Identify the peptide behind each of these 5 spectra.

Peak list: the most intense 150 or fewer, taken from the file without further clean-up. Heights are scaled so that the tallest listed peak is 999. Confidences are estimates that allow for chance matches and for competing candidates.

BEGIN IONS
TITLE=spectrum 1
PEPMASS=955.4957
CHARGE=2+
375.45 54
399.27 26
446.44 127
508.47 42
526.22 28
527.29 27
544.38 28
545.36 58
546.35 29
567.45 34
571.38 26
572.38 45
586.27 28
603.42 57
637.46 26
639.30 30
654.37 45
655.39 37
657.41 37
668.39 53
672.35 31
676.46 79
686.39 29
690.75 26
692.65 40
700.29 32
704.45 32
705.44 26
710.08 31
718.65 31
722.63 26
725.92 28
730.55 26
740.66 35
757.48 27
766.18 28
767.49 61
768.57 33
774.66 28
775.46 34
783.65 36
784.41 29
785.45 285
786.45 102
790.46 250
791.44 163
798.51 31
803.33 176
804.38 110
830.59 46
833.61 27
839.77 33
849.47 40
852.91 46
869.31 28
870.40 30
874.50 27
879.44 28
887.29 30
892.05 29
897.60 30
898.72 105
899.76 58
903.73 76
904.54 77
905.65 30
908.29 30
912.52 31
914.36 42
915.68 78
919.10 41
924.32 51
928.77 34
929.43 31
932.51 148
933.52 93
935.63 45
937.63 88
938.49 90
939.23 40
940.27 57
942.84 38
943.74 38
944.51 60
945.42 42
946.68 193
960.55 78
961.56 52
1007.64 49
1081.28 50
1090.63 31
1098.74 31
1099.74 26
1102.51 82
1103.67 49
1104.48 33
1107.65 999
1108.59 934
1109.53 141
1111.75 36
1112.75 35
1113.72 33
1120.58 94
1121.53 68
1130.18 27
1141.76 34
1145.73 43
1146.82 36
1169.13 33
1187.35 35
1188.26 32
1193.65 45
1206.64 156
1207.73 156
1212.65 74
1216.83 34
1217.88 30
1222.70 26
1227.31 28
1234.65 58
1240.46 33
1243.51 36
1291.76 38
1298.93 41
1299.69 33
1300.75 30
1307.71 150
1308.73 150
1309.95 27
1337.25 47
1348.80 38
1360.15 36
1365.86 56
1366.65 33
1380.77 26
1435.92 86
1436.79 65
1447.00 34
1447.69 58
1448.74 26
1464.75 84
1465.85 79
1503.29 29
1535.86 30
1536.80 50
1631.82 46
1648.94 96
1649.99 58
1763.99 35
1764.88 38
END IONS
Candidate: LTEMQTVFGINMVAIDK [0.99]
Elemental formula: C84H140N20O26S2
Monoisotopic mass: 1908.9689 Da
Precursor error: +4.2 ppm
Bonds covered: 12 of 16
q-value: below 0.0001
Fragment matches: 446.44 is y(4); 545.36 is y(5); 586.27 is b(5)-NH3; 686.39 is b(6)-H2O; 704.45 is b(6); 775.46 is a(7); 785.45 is b(7)-H2O; 790.46 is y(7); 791.44 is y(7) M+1; 803.33 is b(7); 804.38 is b(7) M+1; 932.51 is b(8)-H2O; 946.68 is prec-H2O 2+; 960.55 is y(9); 961.56 is y(9) M+1; 1090.63 is y(10)-NH3; 1102.51 is b(10)-H2O; 1107.65 is y(10); 1120.58 is b(10); 1121.53 is b(10) M+1; 1206.64 is y(11); 1234.65 is b(11); 1307.71 is y(12); 1308.73 is y(12) M+1; 1435.92 is y(13); 1447.69 is b(13)-NH3; 1448.74 is b(13)-NH3 M+1; 1464.75 is b(13); 1465.85 is b(13) M+1; 1535.86 is b(14); 1631.82 is b(15)-NH3; 1648.94 is b(15); 1649.99 is b(15) M+1; 1763.99 is b(16); 1764.88 is b(16) M+1

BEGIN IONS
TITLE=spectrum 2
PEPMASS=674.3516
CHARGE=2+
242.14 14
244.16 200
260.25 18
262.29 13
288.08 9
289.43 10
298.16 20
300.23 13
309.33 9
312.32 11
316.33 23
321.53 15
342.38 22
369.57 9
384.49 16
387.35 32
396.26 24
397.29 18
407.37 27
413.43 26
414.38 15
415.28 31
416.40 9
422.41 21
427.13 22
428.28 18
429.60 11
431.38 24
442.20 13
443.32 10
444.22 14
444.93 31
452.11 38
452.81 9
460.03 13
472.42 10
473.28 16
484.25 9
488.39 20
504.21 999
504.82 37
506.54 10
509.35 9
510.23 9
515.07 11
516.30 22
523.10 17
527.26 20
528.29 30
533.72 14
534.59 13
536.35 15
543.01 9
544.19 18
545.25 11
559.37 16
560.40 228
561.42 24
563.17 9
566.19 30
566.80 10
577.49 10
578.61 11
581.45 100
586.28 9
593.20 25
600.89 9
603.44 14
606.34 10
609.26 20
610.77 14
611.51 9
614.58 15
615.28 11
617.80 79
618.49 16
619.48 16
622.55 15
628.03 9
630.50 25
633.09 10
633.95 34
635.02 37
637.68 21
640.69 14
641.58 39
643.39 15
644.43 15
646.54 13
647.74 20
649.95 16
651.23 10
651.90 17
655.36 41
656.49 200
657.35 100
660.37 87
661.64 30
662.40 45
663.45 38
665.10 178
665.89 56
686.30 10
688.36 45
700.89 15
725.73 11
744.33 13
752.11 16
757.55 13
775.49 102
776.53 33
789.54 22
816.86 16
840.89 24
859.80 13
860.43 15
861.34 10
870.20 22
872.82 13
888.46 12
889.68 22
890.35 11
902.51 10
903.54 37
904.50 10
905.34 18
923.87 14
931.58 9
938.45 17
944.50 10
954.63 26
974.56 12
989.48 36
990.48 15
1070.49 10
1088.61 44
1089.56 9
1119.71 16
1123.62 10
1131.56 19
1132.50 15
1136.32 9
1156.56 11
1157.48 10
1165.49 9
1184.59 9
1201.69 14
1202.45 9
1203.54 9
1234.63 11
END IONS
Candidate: LDSEKDTAEVLK [0.99]
Elemental formula: C57H98N14O23
Monoisotopic mass: 1346.6929 Da
Precursor error: -3.2 ppm
Bonds covered: 10 of 11
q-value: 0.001
Fragment matches: 316.33 is b(3); 427.13 is b(4)-H2O; 488.39 is y(4); 560.40 is y(10) 2+; 617.80 is y(11) 2+; 660.37 is y(6); 665.10 is prec-H2O 2+; 688.36 is b(6); 775.49 is y(7); 776.53 is y(7) M+1; 789.54 is b(7); 903.54 is y(8); 904.50 is y(8) M+1; 989.48 is b(9); 990.48 is b(9) M+1; 1088.61 is b(10); 1089.56 is b(10) M+1

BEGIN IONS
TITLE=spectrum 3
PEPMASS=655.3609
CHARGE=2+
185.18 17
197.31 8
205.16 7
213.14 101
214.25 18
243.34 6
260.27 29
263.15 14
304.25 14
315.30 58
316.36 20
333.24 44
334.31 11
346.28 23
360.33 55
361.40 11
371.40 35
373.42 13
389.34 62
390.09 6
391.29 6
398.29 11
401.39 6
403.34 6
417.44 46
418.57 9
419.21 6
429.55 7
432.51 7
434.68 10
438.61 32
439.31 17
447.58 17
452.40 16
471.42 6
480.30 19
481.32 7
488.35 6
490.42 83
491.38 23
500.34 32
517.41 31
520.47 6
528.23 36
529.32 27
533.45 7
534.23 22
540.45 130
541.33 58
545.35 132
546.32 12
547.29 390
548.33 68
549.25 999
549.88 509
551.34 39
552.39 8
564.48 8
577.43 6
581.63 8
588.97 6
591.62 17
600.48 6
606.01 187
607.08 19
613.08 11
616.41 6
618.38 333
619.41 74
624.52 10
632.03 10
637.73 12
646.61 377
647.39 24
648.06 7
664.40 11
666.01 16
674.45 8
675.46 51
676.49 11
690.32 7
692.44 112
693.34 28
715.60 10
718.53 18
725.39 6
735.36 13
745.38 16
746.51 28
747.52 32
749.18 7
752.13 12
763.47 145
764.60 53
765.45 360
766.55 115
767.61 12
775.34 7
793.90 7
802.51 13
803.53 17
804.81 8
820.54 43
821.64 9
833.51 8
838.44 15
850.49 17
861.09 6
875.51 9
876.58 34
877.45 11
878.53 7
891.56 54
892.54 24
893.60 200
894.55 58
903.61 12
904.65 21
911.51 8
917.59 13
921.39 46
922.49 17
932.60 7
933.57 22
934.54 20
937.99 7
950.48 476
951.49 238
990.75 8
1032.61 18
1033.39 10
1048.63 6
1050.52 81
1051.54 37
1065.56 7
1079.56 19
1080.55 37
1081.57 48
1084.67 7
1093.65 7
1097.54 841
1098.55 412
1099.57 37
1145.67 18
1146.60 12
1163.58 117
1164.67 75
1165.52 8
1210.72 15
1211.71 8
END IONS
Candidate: VLFGQFAGTEIK [0.99]
Elemental formula: C62H96N14O17
Monoisotopic mass: 1308.7078 Da
Precursor error: -0.4 ppm
Bonds covered: 11 of 11
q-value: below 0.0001
Fragment matches: 213.14 is b(2); 260.27 is y(2); 360.33 is b(3); 361.40 is b(3) M+1; 490.42 is y(4); 491.38 is y(4) M+1; 517.41 is a(5); 528.23 is b(5)-NH3; 540.45 is y(10)-H2O 2+; 545.35 is b(5); 546.32 is b(5) M+1; 547.29 is y(5); 548.33 is y(5) M+1; 549.25 is y(10) 2+; 606.01 is y(11) 2+; 618.38 is y(6); 619.41 is y(6) M+1; 646.61 is prec-H2O 2+; 675.46 is b(6)-NH3; 676.49 is b(6)-NH3 M+1; 692.44 is b(6); 693.34 is b(6) M+1; 746.51 is b(7)-NH3; 747.52 is y(7)-H2O; 763.47 is b(7); 764.60 is b(7) M+1; 765.45 is y(7); 766.55 is y(7) M+1; 820.54 is b(8); 821.64 is b(8) M+1; 893.60 is y(8); 894.55 is y(8) M+1; 921.39 is b(9); 922.49 is b(9) M+1; 933.57 is y(9)-NH3; 950.48 is y(9); 951.49 is y(9) M+1; 1050.52 is b(10); 1051.54 is b(10) M+1; 1080.55 is y(10)-NH3; 1097.54 is y(10); 1098.55 is y(10) M+1; 1163.58 is b(11); 1164.67 is b(11) M+1

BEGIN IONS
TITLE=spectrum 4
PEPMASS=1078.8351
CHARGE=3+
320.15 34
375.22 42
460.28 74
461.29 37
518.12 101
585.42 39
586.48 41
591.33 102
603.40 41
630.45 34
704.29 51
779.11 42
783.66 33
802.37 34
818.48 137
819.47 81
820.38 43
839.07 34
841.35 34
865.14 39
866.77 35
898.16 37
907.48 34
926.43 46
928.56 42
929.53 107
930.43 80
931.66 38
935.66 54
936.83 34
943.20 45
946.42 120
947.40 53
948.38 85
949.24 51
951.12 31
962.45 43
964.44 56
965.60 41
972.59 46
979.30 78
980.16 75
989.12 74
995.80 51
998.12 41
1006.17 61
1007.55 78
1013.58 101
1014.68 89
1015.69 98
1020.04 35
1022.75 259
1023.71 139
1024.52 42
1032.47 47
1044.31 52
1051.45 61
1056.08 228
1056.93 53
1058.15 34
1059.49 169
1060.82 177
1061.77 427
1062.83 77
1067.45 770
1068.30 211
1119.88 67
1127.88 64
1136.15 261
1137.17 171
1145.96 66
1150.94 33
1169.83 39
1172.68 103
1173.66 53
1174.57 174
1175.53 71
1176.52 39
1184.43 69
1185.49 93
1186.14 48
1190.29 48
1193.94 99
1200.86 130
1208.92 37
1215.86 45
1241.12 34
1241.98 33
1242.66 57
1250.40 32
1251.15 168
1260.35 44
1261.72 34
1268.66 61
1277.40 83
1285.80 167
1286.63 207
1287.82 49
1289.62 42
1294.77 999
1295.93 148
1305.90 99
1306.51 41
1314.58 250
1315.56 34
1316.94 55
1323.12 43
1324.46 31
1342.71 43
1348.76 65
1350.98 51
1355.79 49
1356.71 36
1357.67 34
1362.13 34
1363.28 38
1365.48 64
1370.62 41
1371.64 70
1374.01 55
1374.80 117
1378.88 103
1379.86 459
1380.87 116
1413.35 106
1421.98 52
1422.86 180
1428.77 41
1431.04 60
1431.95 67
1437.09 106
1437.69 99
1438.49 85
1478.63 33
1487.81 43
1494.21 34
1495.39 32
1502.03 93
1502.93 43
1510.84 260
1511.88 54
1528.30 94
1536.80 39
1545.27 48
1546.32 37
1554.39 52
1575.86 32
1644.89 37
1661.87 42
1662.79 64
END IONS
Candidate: QSFDGISNDNLSSHASSNGGSLLQNITDNNK [0.99]
Elemental formula: C131H208N42O54
Monoisotopic mass: 3233.4821 Da
Precursor error: +0.4 ppm
Bonds covered: 13 of 30
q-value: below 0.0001
Fragment matches: 375.22 is y(3); 518.12 is b(5)-NH3; 591.33 is y(5); 704.29 is y(6); 818.48 is y(7); 819.47 is y(7) M+1; 946.42 is y(8); 964.44 is b(9); 965.60 is b(9) M+1; 1013.58 is y(20)-H2O 2+; 1022.75 is y(20) 2+; 1059.49 is y(9); 1136.15 is y(22) 2+ or b(23)-H2O 2+; 1172.68 is y(10); 1173.66 is y(10) M+1; 1174.57 is b(11)-NH3; 1175.53 is b(11)-NH3 M+1; 1193.94 is y(23) 2+; 1365.48 is b(13); 1437.09 is y(28) 2+; 1661.87 is y(16)

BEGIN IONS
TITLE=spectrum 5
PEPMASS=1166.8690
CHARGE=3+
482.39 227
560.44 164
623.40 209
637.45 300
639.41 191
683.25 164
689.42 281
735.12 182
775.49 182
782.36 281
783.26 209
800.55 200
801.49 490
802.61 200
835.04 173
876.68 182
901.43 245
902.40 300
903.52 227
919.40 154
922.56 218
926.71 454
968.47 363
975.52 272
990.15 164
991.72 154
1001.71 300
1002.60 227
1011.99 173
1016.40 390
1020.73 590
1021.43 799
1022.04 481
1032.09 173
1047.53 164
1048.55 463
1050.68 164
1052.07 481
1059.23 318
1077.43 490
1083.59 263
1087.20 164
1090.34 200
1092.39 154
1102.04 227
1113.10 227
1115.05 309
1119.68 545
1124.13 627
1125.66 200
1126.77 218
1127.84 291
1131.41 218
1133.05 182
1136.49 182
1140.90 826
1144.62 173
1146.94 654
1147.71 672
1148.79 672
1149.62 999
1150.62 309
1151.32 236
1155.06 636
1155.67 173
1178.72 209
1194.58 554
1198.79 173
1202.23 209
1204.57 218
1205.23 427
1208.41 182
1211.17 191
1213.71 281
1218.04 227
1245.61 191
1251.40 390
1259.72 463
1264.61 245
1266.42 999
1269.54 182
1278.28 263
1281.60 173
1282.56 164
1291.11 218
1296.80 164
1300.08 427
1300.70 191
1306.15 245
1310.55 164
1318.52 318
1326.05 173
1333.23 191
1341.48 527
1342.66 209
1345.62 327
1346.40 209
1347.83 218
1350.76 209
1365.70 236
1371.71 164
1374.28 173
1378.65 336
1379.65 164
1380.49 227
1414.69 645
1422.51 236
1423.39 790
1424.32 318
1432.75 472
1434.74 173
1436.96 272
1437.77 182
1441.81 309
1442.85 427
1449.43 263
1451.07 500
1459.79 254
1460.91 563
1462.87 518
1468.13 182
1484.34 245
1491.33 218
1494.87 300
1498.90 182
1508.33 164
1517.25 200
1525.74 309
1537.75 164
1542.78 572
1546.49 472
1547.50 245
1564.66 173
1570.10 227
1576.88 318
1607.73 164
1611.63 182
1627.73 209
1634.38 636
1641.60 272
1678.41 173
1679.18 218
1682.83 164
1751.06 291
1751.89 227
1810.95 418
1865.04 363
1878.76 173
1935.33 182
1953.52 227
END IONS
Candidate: TIAENTSTGAELGTLSTTDADANDTFTYTSSNTK [0.99]
Elemental formula: C144H228N38O63
Monoisotopic mass: 3497.5805 Da
Precursor error: +1.3 ppm
Bonds covered: 13 of 33
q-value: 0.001
Fragment matches: 637.45 is y(6); 782.36 is y(7)-H2O; 901.43 is y(8); 926.71 is y(17) 2+; 1020.73 is y(19) 2+; 1048.55 is y(9); 1052.07 is b(22)-H2O 2+; 1077.43 is y(20) 2+; 1127.84 is y(21) 2+; 1149.62 is y(10); 1150.62 is y(10) M+1; 1245.61 is b(13); 1264.61 is y(11); 1300.08 is b(26) 2+; 1378.65 is y(12); 1379.65 is y(12) M+1; 1459.79 is b(15); 1525.74 is b(30) 2+; 1542.78 is y(30) 2+; 1564.66 is y(14)

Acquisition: The study covers Bathymodiolus thermophilus and Bathymodiolus azoricus. Enzyme: trypsin. Expect fragment mass errors of up to 0.5 m/z.